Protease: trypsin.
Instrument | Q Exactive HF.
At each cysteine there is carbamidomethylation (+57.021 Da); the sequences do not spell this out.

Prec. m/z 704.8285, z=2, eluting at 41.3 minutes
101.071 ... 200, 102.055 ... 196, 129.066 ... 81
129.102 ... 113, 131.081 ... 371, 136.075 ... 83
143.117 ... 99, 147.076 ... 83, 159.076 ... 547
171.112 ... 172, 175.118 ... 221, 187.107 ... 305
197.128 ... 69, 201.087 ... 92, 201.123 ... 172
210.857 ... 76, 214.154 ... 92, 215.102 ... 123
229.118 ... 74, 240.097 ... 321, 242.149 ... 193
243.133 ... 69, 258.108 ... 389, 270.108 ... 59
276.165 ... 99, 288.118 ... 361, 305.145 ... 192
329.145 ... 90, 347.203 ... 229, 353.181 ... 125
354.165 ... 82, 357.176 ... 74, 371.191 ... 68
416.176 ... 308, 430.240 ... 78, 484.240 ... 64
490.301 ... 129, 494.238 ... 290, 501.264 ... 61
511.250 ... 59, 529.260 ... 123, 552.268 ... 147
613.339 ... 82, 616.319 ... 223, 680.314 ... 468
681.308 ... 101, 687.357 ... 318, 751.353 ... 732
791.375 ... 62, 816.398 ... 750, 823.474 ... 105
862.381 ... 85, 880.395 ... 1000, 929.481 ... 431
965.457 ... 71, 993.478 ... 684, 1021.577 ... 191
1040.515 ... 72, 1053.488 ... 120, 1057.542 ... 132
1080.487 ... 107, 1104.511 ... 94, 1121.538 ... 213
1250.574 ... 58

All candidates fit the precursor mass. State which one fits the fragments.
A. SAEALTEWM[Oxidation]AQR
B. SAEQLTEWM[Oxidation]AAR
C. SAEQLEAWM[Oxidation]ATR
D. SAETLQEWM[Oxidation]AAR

Answer: C
Ion matches (b and y): 5 for A, 9 for B, 14 for C and 5 for D.

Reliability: confident
Matched peaks: immonium Q = 101.071, immonium E = 102.055, a2 = 131.081, b2 = 159.076, y1 = 175.118, int. AE = 201.087, int. QL-CO = 214.154, int. EQ-H2O = 240.097, int. QL = 242.149, int. LE = 243.133, int. EQ = 258.108, b3-H2O = 270.108, y2 = 276.165, b3 = 288.118, int. AEQ = 329.145, y3 = 347.203, int. EQL-H2O = 353.181, int. EQL = 371.191, b4 = 416.176, y4-CH4SO = 430.240, y4 = 494.238, a5 = 501.264, b5-H2O = 511.250, b5 = 529.260, y9-H2O 2+ = 552.268, y5-CH4SO = 616.319, y5 = 680.314, y6-CH4SO = 687.357, y6 = 751.353, y7-CH4SO = 816.398, y7-H2O = 862.381, y7 = 880.395, y8-CH4SO = 929.481, y8 = 993.478, y9-CH4SO = 1057.542, y9-NH3 = 1104.511, y9 = 1121.538, y10 = 1250.574